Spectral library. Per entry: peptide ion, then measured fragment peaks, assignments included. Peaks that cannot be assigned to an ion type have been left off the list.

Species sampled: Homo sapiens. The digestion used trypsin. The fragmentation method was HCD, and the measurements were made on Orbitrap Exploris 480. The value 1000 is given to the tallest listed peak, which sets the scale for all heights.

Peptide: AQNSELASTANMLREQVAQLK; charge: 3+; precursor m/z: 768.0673
129.102/787 (y1-H2O);130.086/204 (y1-NH3)
147.113/551 (y1);183.076/561 (b2-NH3)
200.103/1000 (b2);260.197/336 (y2)
330.165/221 (internal-SEL);331.122/181 (internal-NSE)
459.294/214 (y4);751.407/188 (y13^2)
794.926/482 (y14^2);830.444/674 (y15^2)
886.986/544 (y16^2);951.503/295 (y17^2)
995.026/288 (y18^2);1043.533/194 (y19-NH3^2)
1052.049/471 (y19^2);1087.502/181 (b11)
Est. probability: 99%